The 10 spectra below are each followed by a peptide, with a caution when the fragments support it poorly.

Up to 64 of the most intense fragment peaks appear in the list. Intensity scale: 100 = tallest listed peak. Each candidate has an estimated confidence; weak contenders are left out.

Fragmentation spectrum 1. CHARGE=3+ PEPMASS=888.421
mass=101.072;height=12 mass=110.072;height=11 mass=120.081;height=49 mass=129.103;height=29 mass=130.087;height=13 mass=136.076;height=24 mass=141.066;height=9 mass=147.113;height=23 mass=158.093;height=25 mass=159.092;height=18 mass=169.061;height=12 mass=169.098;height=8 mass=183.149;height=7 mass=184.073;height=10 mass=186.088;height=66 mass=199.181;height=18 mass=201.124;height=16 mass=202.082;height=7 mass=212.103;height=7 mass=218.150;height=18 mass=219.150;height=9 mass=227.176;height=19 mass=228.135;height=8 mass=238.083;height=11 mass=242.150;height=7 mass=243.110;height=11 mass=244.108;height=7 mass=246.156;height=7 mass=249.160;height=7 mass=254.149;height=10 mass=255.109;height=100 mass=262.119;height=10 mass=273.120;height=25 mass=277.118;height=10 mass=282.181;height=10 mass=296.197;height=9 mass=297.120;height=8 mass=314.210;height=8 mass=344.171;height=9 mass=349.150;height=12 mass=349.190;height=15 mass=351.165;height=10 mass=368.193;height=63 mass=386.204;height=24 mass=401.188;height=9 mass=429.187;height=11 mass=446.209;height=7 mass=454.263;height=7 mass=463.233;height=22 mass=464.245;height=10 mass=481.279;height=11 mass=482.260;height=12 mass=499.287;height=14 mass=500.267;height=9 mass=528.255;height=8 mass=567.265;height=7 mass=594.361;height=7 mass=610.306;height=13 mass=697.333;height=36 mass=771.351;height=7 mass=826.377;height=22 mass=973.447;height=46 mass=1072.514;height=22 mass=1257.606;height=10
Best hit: NASIILYGDGASN[Deamidated]QGQVFESFNMAK at M+1
How sure: tentative, 55%
Other candidates: NASIILYGDGASNQGQVFESFNMAK at M+2 (speculative, 20%); NASIILYGDGASNQ[Deamidated]GQVFESFNMAK at M+1 (speculative, 15%)
From protein: Pyruvate dehydrogenase E1 component subunit alpha (ace-2, Q7RYJ2)
Species: Neurospora crassa
What each peak is, assuming the first:
101.072,Imm-Q
120.081,Imm-F
129.103,y(1)-H2O
130.087,y(1)-NH3
136.076,Imm-Y
147.113,y(1)
158.093,a(2)
169.061,b(2)-NH3
186.088,b(2)
199.181,internal-II-CO
201.124,y(2)-NH3
218.150,y(2)
227.176,internal-II
228.135,internal-QV
255.109,b(3)-H2O
262.119,internal-FN
273.120,b(3)
277.118,internal-FE
296.197,internal-SII-H2O
314.210,internal-SII
349.150,internal-SFN
349.190,y(3)
368.193,b(4)-H2O
386.204,b(4)
446.209,y(4)-NH3
463.233,y(4)
481.279,b(5)-H2O
482.260,b(5)-NH3
499.287,b(5)
594.361,b(6)-H2O
610.306,y(5)
697.333,y(6)
826.377,y(7)
973.447,y(8)
1072.514,y(9)
1257.606,y(11)

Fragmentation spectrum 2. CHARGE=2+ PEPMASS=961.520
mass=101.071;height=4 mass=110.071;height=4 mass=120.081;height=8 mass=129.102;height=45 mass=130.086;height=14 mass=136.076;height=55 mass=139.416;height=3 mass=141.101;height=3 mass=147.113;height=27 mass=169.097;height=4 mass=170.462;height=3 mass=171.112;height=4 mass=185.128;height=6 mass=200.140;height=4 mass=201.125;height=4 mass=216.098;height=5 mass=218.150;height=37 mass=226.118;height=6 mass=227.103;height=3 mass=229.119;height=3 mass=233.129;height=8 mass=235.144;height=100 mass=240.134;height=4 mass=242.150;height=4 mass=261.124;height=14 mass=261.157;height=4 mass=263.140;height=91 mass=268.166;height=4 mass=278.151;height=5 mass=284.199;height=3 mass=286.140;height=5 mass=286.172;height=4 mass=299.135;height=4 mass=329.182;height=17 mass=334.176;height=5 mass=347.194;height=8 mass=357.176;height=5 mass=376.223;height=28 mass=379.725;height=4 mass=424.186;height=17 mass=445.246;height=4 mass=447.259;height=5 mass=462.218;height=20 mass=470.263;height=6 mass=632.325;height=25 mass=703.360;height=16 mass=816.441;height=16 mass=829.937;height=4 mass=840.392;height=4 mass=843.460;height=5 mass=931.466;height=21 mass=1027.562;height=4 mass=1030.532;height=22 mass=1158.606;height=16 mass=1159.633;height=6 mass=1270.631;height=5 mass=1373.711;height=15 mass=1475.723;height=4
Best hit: YVIATSQKVDLAGIDEAK at M+1
How sure: firm, 99%
From protein: 60S ribosomal protein L6 (NCU02707, Q7SH22)
Species: Neurospora crassa
What each peak is:
101.071,Imm-Q
129.102,y(1)-H2O
130.086,y(1)-NH3
136.076,Imm-Y
147.113,y(1)
171.112,internal-GI
185.128,internal-IA
200.140,y(2)-H2O
201.125,y(2)-NH3
216.098,internal-SQ
218.150,y(2)
229.119,internal-DL
235.144,a(2)
242.150,internal-LAG
263.140,b(2)
286.140,internal-GID
329.182,y(3)-H2O
347.194,y(3)
357.176,internal-DLAG
376.223,b(3)
447.259,b(4)
462.218,y(4)
632.325,y(6)
703.360,y(7)
816.441,y(8)
829.937,y(16)^2
931.466,y(9)
1030.532,y(10)
1373.711,y(13)

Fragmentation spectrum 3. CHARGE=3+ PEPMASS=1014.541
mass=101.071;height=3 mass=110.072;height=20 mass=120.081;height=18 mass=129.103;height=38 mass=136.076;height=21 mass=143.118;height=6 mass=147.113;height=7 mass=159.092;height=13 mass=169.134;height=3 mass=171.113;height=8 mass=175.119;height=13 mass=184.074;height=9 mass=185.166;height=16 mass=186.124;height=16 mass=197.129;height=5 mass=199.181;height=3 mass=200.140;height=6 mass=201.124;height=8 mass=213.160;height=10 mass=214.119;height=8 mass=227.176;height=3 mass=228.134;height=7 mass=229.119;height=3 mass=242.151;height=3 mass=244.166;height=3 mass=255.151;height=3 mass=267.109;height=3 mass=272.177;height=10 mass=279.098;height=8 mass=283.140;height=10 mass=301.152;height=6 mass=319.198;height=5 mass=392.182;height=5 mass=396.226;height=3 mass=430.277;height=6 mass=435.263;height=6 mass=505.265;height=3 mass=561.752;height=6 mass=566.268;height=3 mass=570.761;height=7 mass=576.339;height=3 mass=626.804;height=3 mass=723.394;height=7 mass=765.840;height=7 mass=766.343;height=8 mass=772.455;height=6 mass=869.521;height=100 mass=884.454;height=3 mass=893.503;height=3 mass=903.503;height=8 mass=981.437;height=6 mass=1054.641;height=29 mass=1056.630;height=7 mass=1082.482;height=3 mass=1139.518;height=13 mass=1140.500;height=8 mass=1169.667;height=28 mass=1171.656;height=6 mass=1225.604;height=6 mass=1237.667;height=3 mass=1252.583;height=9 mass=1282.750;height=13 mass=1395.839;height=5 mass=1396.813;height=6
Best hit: WLEHGTGAETGIYDLLIDGKPTLQGVVR at M+3
How sure: firm, 99%
From protein: tRNA ligase (NCU04410, Q7RZ64)
Species: Neurospora crassa
What each peak is:
101.071,Imm-Q
110.072,Imm-H
136.076,Imm-Y
143.118,internal-GI-CO
159.092,Imm-W
171.113,internal-GI
175.119,y(1)
186.124,internal-GK
199.181,internal-LL-CO
201.124,internal-DL-CO
227.176,internal-LL
229.119,internal-DL
242.151,internal-LQ
267.109,internal-EH
272.177,a(2)
279.098,internal-YD
301.152,internal-DGK
392.182,internal-IYD
430.277,y(4)
435.263,y(8)^2
505.265,internal-IYDL
566.268,b(4)
576.339,y(11)-H2O^2
626.804,b(12)^2
765.840,b(14)^2
766.343,b(14)^2 iso1
772.455,y(7)
869.521,y(8)
981.437,b(9)
1054.641,y(10)
1082.482,b(10)
1139.518,b(11)
1169.667,y(11)
1252.583,b(12)
1282.750,y(12)
1395.839,y(13)

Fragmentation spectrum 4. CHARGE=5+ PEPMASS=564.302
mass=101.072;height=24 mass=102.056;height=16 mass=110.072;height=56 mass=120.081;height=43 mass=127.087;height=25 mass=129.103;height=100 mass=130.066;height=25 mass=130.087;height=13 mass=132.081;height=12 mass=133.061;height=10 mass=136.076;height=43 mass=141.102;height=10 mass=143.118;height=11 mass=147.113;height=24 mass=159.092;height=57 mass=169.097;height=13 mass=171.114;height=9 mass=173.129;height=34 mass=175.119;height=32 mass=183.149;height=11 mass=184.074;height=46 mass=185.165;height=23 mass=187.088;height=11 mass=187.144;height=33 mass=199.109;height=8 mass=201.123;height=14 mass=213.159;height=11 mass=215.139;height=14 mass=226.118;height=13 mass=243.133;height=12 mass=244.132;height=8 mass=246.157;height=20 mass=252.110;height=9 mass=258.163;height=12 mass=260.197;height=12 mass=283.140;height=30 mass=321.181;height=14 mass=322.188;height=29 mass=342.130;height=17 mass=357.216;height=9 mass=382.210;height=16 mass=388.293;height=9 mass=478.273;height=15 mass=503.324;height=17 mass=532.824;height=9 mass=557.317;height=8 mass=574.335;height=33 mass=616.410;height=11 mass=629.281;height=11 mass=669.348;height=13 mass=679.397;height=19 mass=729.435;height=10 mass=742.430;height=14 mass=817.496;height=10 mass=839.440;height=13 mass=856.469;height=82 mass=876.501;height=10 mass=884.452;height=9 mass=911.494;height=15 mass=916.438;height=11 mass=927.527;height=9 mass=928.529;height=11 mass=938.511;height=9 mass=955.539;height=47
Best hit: VWNHLHEPEDVKWSLQNSLDKLK at M+2
How sure: good, 90%
From protein: Gld1 (gcy-1, Q7S3U4)
Species: Neurospora crassa
What each peak is:
101.072,Imm-Q
102.056,Imm-E
110.072,Imm-H
129.103,y(1)-H2O
130.087,y(1)-NH3
147.113,y(1)
159.092,Imm-W
258.163,a(2)
260.197,y(2)
388.293,y(3)
503.324,y(4)
616.410,y(5)
629.281,b(10)^2
916.438,b(7)
927.527,y(8)-H2O
928.529,y(8)-H2O iso1

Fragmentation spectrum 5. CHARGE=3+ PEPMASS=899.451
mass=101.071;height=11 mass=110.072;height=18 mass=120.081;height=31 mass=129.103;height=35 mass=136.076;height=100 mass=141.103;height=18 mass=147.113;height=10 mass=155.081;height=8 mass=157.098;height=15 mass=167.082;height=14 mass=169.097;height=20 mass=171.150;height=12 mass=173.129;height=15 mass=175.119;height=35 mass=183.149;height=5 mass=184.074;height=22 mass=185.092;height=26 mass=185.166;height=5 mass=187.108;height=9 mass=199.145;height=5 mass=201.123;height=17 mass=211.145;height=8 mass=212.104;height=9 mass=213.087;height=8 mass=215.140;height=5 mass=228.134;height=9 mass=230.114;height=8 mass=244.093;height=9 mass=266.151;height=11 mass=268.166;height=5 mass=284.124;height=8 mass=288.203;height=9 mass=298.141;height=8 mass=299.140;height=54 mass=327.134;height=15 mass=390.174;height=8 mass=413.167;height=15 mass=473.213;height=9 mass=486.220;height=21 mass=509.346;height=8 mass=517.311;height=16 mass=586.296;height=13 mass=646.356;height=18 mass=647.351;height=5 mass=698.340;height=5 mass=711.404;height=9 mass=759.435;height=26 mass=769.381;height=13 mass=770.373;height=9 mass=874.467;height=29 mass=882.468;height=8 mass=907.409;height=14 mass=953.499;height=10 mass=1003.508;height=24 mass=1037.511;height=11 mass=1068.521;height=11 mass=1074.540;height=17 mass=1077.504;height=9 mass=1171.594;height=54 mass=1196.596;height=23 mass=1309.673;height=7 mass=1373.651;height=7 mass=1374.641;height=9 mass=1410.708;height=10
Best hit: YYSDKLGPLPSVSDPAEDLETQLR at M+3
How sure: firm, 99%
From protein: Ubiquitin carboxyl-terminal hydrolase (NCU05777, Q7S5R6)
Species: Neurospora crassa
What each peak is:
101.071,Imm-Q
136.076,Imm-Y
141.103,internal-PA-CO
155.081,internal-GP
157.098,internal-PS-CO
167.082,internal-PS-H2O
169.097,internal-PA
175.119,y(1)
183.149,internal-PL-CO
185.092,internal-PS
187.108,internal-SV
211.145,internal-PL
212.104,internal-TQ-H2O
213.087,internal-DP
230.114,internal-TQ
268.166,internal-LGP
284.124,internal-DPA
288.203,y(2)
298.141,internal-PAE
299.140,a(2)
327.134,b(2)
413.167,internal-DPAE
486.220,internal-PSVSD
517.311,y(4)
586.296,y(10)^2
646.356,y(5)
759.435,y(6)
770.373,b(6)
874.467,y(7)
907.409,b(8)-NH3
1003.508,y(8)
1074.540,y(9)
1171.594,y(10)
1373.651,y(12)

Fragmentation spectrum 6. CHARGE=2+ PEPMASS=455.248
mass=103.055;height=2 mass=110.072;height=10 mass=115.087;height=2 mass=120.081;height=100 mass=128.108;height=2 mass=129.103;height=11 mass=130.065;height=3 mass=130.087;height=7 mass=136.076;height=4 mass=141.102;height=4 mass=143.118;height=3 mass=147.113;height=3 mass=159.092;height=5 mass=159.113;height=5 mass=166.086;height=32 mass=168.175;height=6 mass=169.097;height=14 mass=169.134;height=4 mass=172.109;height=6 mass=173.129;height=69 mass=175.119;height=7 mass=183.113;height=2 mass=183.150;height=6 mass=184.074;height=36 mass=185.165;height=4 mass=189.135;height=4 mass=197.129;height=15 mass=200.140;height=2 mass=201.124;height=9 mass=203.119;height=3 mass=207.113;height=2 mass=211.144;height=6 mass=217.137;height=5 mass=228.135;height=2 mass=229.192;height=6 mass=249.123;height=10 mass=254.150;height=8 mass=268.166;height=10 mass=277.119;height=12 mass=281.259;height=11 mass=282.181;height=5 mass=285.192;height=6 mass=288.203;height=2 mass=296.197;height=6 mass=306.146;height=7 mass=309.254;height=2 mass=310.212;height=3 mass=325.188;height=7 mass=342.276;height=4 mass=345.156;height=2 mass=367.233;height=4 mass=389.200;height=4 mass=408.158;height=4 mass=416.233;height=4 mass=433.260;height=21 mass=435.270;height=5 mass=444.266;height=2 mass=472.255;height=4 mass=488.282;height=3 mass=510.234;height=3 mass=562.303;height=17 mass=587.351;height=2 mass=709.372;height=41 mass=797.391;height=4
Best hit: SLFEMIR[Methyl]
How sure: good, 90%
From protein: Phosphoribosylformylglycinamidine synthase (NCU08685, Q7S8V0)
Species: Neurospora crassa
What each peak is:
120.081,Imm-F
172.109,y(1)-NH3
173.129,a(2)
183.113,b(2)-H2O
189.135,y(1)
201.124,b(2)
249.123,internal-FE-CO
277.119,internal-FE
285.192,y(2)-NH3
408.158,internal-FEM
416.233,y(3)-NH3
433.260,y(3)
562.303,y(4)
709.372,y(5)

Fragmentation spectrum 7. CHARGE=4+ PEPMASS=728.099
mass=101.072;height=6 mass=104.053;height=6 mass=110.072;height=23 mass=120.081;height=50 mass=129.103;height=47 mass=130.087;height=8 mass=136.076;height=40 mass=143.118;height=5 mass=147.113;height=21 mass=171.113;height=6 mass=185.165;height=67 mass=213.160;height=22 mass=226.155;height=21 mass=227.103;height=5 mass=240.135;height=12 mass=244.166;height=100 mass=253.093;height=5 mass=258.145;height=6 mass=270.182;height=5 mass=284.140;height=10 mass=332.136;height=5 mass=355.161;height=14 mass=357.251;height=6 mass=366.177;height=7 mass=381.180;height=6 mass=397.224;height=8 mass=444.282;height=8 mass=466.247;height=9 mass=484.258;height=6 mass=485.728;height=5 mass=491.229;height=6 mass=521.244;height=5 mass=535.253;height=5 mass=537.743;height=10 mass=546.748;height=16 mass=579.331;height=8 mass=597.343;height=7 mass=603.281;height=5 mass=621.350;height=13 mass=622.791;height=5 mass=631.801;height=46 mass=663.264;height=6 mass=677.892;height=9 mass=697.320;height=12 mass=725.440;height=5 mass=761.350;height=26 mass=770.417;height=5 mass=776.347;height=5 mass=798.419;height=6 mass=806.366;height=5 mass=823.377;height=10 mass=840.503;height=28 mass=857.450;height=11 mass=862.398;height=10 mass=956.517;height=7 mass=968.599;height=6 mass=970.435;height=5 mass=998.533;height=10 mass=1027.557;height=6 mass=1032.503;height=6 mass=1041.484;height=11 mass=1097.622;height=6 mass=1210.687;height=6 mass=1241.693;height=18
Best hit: HDWSHITSQIGMFAYTGLTPEQMEK at M+2
How sure: firm, 99%
From protein: Aspartate aminotransferase (NCU08411, V5IQA2)
Species: Neurospora crassa
What each peak is:
101.072,Imm-Q
104.053,Imm-M
110.072,Imm-H
120.081,Imm-F
129.103,y(1)-H2O
130.087,y(1)-NH3
136.076,Imm-Y
147.113,y(1)
253.093,b(2)
258.145,y(2)-H2O
332.136,b(5)^2
355.161,internal-PEQ
381.180,y(6)^2
535.253,y(4)
537.743,b(9)-H2O^2
546.748,b(9)^2
622.791,b(11)-H2O^2
631.801,b(11)^2
663.264,b(5)
697.320,b(12)^2
761.350,y(6)
776.347,b(6)
806.366,b(14)^2
823.377,y(14)^2
862.398,y(7)
1032.503,y(9)

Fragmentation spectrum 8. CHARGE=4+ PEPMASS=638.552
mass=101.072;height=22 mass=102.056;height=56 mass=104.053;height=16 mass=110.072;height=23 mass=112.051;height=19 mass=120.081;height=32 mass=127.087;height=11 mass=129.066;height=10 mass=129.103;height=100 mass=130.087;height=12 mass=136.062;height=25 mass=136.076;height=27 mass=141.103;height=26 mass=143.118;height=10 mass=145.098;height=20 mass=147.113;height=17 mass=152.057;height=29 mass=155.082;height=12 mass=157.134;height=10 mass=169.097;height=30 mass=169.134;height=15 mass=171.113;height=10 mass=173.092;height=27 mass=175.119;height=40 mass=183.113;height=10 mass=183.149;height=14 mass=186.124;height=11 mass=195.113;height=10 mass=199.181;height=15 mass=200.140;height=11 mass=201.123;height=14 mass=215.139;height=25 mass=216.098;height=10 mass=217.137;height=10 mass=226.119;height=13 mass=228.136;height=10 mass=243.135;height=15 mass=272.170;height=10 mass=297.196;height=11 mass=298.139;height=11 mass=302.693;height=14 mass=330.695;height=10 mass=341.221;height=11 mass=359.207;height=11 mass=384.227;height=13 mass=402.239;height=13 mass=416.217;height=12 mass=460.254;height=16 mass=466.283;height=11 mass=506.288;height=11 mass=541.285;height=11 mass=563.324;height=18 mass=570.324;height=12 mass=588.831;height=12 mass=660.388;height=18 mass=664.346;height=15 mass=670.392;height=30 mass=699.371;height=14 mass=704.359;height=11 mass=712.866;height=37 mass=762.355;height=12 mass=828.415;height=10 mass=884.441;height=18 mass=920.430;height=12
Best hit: not identified

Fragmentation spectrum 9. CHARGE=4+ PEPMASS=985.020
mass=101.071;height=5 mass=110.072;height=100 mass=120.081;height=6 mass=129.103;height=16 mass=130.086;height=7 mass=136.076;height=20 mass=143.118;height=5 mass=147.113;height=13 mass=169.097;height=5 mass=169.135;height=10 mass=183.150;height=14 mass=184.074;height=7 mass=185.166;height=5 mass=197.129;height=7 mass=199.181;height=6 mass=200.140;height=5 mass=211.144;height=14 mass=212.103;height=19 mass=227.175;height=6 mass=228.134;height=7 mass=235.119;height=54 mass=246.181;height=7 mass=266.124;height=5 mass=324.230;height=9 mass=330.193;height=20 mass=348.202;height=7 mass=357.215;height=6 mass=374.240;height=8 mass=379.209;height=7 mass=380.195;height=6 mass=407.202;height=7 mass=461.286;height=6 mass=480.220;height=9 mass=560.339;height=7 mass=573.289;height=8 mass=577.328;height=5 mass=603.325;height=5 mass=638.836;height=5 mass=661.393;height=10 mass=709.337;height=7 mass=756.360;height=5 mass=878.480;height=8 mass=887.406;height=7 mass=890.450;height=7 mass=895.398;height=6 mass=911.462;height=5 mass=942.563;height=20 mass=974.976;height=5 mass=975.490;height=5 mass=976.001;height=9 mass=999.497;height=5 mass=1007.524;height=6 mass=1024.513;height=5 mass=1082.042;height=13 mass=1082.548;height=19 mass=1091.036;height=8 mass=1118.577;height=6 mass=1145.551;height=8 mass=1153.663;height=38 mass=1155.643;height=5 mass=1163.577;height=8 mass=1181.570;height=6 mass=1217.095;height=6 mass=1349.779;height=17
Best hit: HPILLSC[Carbamidomethyl]SVSSIMYLHQVDPTAHPVPNPALTSVQVK at M+1
How sure: good, 90%
From protein: Small nucleolar ribonucleoprotein complex subunit (NCU03018, Q7SGZ8)
Species: Neurospora crassa
What each peak is:
101.071,Imm-Q
110.072,Imm-H
129.103,y(1)-H2O
130.086,y(1)-NH3
136.076,Imm-Y
147.113,y(1)
169.097,internal-PA
169.135,internal-PV-CO
183.150,internal-PI-CO
197.129,internal-PV
199.181,internal-IL-CO
200.140,internal-QV-CO
211.144,internal-PI
212.103,internal-PN
227.175,internal-IL
228.134,internal-QV
235.119,b(2)
246.181,y(2)
266.124,internal-HQ
324.230,internal-PIL
330.193,b(3)-H2O
348.202,b(3)
357.215,y(3)-NH3
374.240,y(3)
379.209,internal-LHQ
380.195,internal-PNPA
407.202,internal-PTAH
461.286,b(4)
480.220,internal-HQVD
560.339,y(5)
577.328,y(11)^2
603.325,internal-PTAHPV
638.836,b(12)-H2O^2
661.393,b(6)
878.480,y(17)^2
890.450,b(8)-H2O
942.563,y(9)
974.976,b(17)-H2O^2
975.490,b(17)-NH3^2
1007.524,b(9)
1024.513,b(18)-H2O^2
1082.042,b(19)-H2O^2
1082.548,b(19)-NH3^2
1091.036,b(19)^2
1153.663,y(11)
1163.577,b(11)-H2O
1181.570,b(21)-NH3^2
1217.095,b(22)-NH3^2
1349.779,y(13)

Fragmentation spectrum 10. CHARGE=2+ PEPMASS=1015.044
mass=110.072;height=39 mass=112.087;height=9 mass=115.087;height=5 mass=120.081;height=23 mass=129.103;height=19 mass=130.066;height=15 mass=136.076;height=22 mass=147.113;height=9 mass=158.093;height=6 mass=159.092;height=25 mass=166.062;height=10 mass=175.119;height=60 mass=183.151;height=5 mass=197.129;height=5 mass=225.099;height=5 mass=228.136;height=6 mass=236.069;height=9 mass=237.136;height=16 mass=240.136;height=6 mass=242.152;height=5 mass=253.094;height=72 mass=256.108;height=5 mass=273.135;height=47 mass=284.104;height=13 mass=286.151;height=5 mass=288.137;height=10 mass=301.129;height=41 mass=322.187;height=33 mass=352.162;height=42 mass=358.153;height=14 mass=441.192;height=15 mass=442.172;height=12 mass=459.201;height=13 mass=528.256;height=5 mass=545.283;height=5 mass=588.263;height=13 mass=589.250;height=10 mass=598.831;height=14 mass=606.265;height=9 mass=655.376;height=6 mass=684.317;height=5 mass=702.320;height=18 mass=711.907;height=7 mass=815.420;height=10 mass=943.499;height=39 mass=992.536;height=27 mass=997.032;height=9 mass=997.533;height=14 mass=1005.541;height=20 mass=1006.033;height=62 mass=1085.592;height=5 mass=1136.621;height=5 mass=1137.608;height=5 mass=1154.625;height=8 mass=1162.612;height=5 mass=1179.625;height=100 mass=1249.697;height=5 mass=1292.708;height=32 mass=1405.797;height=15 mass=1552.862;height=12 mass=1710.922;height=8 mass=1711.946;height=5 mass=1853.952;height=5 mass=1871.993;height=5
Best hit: NWGTFLLPRPISTNQQR at M+1
How sure: firm, 99%
From protein: Small ribosomal subunit protein bS6m (mrp17, Q7SB95)
Species: Neurospora crassa
What each peak is:
112.087,Imm-R-NH3
120.081,Imm-F
158.093,y(1)-NH3
159.092,Imm-W
175.119,y(1)
273.135,a(2)
284.104,b(2)-NH3
286.151,y(2)-NH3
301.129,b(2)
358.153,b(3)
441.192,b(4)-H2O
442.172,b(4)-NH3
459.201,b(4)
528.256,y(4)-NH3
545.283,y(4)
588.263,b(5)-H2O
589.250,b(5)-NH3
598.831,y(10)^2
606.265,b(5)
655.376,y(11)^2
702.320,b(6)-NH3
711.907,y(12)^2
815.420,b(7)-NH3
943.499,y(8)
1005.541,precursor-H2O^2
1006.033,precursor-NH3^2
1085.592,b(9)
1179.625,y(10)-NH3
1292.708,y(11)-NH3
1405.797,y(12)-NH3
1552.862,y(13)-NH3
1710.922,y(15)-NH3
1853.952,b(16)

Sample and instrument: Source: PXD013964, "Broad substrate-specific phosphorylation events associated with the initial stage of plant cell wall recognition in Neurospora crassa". The sample was obtained from Neurospora crassa. The protein sample was treated with trypsin for digestion. Instrument | Q Exactive.